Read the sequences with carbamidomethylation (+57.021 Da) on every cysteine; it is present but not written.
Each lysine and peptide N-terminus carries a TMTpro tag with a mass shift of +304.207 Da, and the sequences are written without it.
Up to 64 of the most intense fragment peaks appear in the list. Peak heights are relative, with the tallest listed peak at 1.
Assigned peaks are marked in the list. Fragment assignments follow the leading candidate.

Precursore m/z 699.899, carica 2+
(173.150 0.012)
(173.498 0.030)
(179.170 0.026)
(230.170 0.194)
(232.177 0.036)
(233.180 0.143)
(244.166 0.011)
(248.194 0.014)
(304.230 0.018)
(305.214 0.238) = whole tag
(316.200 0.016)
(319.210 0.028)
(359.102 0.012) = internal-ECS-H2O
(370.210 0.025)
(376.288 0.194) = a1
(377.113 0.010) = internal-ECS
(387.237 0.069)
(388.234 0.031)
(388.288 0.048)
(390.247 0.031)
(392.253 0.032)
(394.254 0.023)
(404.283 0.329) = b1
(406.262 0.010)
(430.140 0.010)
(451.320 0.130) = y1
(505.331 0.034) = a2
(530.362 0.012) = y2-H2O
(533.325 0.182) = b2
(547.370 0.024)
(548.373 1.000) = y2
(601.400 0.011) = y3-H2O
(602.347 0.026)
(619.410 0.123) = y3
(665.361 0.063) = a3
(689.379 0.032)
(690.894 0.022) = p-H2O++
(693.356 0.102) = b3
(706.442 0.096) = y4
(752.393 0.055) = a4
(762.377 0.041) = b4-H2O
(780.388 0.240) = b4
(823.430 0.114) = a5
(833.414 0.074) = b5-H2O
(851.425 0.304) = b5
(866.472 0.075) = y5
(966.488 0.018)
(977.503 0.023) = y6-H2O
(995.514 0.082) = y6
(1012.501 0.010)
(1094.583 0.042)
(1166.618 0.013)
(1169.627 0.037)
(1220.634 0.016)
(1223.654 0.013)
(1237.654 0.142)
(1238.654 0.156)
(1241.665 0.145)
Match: VECSAPK
Conf.: 0.99
Mods: only the fixed ones | Chemical formula: C48[13C]14H105N11[15N]4O18S | Source protein: G protein-regulated inducer of neurite outgrowth 1 (Gprin1, A0A8I6AJM0) | Residues: 148-154 | Taxon: Rattus norvegicus

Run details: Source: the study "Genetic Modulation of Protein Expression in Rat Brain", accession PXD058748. Sample from Rattus norvegicus. Conditions of this sample: material: whole brain. The digest was prepared with trypsin. Spectra from Orbitrap Fusion, fragmentation method HCD.